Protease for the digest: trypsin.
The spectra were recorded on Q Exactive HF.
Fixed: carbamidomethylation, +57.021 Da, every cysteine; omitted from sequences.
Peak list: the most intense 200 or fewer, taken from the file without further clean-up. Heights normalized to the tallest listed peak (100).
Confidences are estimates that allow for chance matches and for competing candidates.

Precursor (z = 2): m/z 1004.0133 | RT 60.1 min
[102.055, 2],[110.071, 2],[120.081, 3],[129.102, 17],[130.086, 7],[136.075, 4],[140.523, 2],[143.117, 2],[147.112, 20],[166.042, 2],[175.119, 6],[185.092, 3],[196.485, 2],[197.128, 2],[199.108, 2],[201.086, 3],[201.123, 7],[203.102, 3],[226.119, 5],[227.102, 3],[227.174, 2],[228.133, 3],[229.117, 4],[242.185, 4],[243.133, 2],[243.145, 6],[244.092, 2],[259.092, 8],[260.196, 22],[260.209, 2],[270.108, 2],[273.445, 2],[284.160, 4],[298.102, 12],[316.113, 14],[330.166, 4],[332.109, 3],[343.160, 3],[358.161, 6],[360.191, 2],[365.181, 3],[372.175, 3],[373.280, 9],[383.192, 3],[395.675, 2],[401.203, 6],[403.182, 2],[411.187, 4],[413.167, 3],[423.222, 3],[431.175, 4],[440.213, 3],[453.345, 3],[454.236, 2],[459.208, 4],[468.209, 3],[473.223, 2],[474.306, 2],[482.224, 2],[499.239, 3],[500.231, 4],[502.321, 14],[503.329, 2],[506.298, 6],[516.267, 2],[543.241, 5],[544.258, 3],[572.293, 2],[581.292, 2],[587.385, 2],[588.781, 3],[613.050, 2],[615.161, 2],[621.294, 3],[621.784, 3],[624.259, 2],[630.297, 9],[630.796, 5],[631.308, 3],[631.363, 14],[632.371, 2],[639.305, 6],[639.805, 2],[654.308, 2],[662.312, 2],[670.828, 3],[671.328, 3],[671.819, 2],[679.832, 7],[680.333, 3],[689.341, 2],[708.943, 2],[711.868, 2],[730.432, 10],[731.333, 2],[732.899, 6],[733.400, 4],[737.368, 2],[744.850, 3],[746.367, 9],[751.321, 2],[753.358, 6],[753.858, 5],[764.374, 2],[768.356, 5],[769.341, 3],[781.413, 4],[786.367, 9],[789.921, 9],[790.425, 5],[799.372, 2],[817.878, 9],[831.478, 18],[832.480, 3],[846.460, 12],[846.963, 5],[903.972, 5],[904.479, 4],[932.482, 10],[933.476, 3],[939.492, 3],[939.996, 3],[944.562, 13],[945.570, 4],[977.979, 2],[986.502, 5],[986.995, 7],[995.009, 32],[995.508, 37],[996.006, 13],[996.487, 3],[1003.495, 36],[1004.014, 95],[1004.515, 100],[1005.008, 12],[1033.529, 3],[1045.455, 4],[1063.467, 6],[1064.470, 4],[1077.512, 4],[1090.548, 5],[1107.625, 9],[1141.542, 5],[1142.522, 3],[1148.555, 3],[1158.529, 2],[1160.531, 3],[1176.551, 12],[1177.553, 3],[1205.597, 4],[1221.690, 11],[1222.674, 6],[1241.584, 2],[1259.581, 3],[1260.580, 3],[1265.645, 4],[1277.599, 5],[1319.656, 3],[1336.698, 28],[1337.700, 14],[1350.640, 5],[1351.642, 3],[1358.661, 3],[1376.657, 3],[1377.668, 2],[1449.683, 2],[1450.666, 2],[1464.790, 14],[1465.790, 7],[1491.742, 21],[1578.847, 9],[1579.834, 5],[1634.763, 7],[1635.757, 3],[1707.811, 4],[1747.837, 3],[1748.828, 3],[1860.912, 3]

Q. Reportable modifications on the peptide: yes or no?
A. Modifications to report: none.

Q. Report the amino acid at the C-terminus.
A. K = lysine.

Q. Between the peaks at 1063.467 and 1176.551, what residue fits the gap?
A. Gap 113.084: leucine or isoleucine (L/I), residue mass 113.084.

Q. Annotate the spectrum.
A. [(147.11, "y1"), (260.20, "y2"), (373.28, "y3"), (502.32, "y4"), (631.36, "y5"), (730.43, "y6"), (831.48, "y7"), (944.56, "y8"), (1107.63, "y9"), (1336.70, "y11"), (1464.79, "y12"), (732.90, "y12++"), (1578.85, "y13"), (789.92, "y13++"), (846.46, "y14++"), (903.97, "y15++"), (939.49, "y16++"), (201.09, "b2"), (316.11, "b3"), (543.24, "b5"), (786.37, "b7"), (1063.47, "b9"), (1176.55, "b10"), (588.78, "b10++"), (1277.60, "b11"), (639.31, "b11++"), (1376.66, "b12"), (753.36, "b13++"), (1634.76, "b14"), (817.88, "b14++"), (1747.84, "b15"), (1860.91, "b16"), (129.10, "y1-H2O"), (130.09, "y1-NH3"), (242.19, "y2-H2O"), (1319.66, "y11-NH3"), (781.41, "y13-NH3++"), (298.10, "b3-H2O"), (411.19, "b4-H2O"), (654.31, "b6-NH3"), (768.36, "b7-H2O"), (769.34, "b7-NH3"), (1045.46, "b9-H2O"), (1158.53, "b10-H2O"), (1259.58, "b11-H2O"), (1260.58, "b11-NH3"), (630.30, "b11-H2O++"), (1358.66, "b12-H2O"), (679.83, "b12-H2O++"), (744.85, "b13-NH3++"), (102.06, "a1"), (1148.56, "a10"), (995.01, "precursor-H2O++"), (1004.01, "precursor++"), (201.12, "TV internal"), (227.17, "II internal"), (228.13, "LN internal"), (229.12, "DL internal"), (243.13, "EI internal"), (243.15, "NK internal"), (259.09, "EE internal"), (330.17, "TVE internal"), (343.16, "DLN internal"), (358.16, "VEE internal"), (372.18, "EEI internal"), (459.21, "TVEE internal"), (136.08, "Imm-Y"), (503.33, "y4 isotope"), (630.80, "b11-H2O++ isotope"), (632.37, "y5 isotope"), (639.81, "b11++ isotope"), (680.33, "b12-H2O++ isotope"), (733.40, "y12++ isotope"), (753.86, "b13++ isotope"), (790.43, "y13++ isotope"), (832.48, "y7 isotope"), (846.96, "y14++ isotope"), (904.48, "y15++ isotope"), (940.00, "y16++ isotope"), (945.57, "y8 isotope"), (995.51, "precursor-H2O++ isotope"), (996.01, "precursor-H2O++ 2nd isotope"), (1004.52, "precursor++ isotope"), (1064.47, "b9 isotope"), (1177.55, "b10 isotope"), (1337.70, "y11 isotope"), (1377.67, "b12 isotope"), (1465.79, "y12 isotope"), (1635.76, "b14 isotope"), (1748.83, "b15 isotope")]

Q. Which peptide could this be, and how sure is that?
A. EADLNKDNYLTVEEIIK, 0.99